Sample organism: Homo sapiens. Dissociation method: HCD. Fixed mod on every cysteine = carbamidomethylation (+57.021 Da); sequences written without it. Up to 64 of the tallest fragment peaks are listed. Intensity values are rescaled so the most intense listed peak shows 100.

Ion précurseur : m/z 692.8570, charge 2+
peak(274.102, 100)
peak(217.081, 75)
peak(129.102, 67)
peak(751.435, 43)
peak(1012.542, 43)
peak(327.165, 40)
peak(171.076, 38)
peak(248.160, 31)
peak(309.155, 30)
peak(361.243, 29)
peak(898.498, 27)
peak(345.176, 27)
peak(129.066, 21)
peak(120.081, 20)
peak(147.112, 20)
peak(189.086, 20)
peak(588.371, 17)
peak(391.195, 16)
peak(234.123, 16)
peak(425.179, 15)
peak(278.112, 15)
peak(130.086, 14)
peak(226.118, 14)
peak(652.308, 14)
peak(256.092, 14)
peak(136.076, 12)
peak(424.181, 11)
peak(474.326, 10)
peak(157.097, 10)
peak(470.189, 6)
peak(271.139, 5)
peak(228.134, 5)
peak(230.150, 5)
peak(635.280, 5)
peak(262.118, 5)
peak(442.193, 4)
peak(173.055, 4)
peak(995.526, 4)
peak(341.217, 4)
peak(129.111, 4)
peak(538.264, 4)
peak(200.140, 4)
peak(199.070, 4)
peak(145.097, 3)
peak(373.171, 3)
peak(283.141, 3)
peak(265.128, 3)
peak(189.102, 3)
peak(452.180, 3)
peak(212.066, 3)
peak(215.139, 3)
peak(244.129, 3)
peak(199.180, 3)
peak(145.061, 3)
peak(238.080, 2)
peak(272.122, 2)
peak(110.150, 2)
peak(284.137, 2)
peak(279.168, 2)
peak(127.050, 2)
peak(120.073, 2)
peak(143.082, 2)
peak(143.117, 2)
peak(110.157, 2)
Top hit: TDGVNFYNILTK
Confidence in the match: 0.99
Modified residues: none
Calculated monoisotopic mass: 1383.7034 Da
Mass error: -2.9 ppm
Matched intensity: 75%
Bonds covered: 10 of 11
Protein match: Retinoid-inducible serine carboxypeptidase (SCPEP1, Q9HB40)
Residues: 264-275
Stretches of unproven order: T1-D2
Ions assigned:
147.112  y1 +K
248.160  y2 +T
361.243  y3 +L
474.326  y4 +I
588.371  y5 +N
751.435  y6 +Y
898.498  y7 +F
1012.542  y8 +N
217.081  b2 +TD
274.102  b3 +G
373.171  b4 +V
129.102  y1-H2O
130.086  y1-NH3
230.150  y2-H2O
199.070  b2-H2O
256.092  b3-H2O
470.189  b5-NH3
189.086  a2
345.176  a4
145.061  internal DG-CO
157.097  internal GV
173.055  internal DG
200.140  internal NI-CO
215.139  internal LT
228.134  internal NI
234.123  internal NF-CO
262.118  internal NF
271.139  internal GVN
272.122  internal DGV
278.112  internal YN
341.217  internal NIL
391.195  internal YNI
425.179  internal NFY
538.264  internal FYNI
120.081  immonium F
136.076  immonium Y